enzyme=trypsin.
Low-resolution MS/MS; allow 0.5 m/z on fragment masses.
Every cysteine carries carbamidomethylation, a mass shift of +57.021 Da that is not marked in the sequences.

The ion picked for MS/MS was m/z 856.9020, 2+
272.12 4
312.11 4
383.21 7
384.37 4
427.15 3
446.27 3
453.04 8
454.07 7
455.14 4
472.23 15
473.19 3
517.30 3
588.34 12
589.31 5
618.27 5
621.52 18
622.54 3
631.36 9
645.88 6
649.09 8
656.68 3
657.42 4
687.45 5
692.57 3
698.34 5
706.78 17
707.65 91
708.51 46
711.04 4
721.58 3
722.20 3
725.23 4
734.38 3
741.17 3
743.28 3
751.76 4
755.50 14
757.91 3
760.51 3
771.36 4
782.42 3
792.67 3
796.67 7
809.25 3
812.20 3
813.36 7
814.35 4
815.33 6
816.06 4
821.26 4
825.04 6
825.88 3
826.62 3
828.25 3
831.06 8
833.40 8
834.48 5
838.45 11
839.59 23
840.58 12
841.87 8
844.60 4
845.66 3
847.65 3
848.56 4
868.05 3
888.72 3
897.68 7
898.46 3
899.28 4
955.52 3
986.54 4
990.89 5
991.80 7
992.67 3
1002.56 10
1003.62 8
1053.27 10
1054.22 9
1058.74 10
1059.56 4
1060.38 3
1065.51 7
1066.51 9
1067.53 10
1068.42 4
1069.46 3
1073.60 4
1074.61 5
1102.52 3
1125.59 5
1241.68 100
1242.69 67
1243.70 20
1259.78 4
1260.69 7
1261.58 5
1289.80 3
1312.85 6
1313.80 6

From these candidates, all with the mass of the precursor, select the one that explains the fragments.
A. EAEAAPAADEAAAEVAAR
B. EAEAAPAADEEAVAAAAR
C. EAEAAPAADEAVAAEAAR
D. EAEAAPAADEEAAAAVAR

Answer: C, EAEAAPAADEAVAAEAAR. Compare the matched b and y ions: 13 for A, 12 for B, 17 for C and 12 for D.

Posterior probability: 99%
Labelled peaks: b(3)-H2O = 312.11 | b(4)-H2O = 383.21 | y(4) = 446.27 | b(5) = 472.23 | b(5) M+1 = 473.19 | y(5) = 517.30 | y(6) = 588.34 | y(6) M+1 = 589.31 | y(13)^2 = 621.52 | y(7) = 687.45 | b(10) = 955.52 | y(10) = 1002.56 | y(10) M+1 = 1003.62 | y(11) = 1073.60 | b(12) = 1125.59 | y(13) = 1241.68 | y(13) M+1 = 1242.69